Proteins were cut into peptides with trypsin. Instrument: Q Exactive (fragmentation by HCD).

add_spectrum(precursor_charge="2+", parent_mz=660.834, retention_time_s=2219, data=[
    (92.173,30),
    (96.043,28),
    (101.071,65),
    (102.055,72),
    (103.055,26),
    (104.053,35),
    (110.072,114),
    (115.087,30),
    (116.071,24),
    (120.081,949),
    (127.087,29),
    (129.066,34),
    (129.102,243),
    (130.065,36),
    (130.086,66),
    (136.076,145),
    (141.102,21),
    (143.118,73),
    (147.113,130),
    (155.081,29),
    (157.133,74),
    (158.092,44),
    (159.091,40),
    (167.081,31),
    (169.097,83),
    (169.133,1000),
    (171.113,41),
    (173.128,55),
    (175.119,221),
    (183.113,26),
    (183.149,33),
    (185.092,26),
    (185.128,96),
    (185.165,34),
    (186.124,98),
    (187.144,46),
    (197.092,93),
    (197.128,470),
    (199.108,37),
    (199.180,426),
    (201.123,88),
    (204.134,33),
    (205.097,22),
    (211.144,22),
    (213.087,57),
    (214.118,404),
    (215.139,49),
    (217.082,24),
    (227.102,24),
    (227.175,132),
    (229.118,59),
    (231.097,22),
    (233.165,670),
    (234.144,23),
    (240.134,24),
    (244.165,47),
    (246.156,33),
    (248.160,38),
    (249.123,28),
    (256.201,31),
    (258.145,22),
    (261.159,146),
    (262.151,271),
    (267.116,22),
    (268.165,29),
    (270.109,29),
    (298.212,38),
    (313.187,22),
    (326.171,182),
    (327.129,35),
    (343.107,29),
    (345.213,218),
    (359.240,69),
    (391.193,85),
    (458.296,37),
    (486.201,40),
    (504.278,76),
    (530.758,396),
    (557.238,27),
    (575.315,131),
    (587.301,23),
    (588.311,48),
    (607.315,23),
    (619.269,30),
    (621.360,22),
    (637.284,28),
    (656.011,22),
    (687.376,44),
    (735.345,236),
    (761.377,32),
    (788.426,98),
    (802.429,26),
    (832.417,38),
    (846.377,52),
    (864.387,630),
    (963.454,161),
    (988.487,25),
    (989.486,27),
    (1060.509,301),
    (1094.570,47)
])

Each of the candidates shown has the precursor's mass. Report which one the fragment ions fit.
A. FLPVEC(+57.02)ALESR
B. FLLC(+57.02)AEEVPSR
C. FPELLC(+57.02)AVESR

A, sequence FLPVEC(+57.02)ALESR.

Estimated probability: 99%
Peaks accounted for:
175.12	y(1)
262.15	y(2)
391.19	y(3)
504.28	y(4)
575.32	y(5)
735.35	y(6)
864.39	y(7)
963.45	y(8)
1060.51	y(9)
530.76	y(9)++
587.30	y(10)++
261.16	b(2)
158.09	y(1)-NH3
846.38	y(7)-H2O
233.17	a(2)
157.13	internal AL-CO
169.13	internal PV-CO
183.15	internal LP-CO
185.13	internal AL
197.13	internal PV
201.12	internal VE-CO
211.14	internal LP
217.08	internal ES
229.12	internal VE
326.17	internal PVE
486.20	internal PVEC(+57.02)
557.24	internal PVEC(+57.02)A
102.06	E immonium
120.08	F immonium
Another precursor seems to contribute: LLSGDTLYIPTK (2+, m/z 660.87): y(1) 147.11, b(2) 227.18, y(2) 248.16, y(3) 345.21, y(4) 458.30, y(5) 621.36, y(10) 1094.57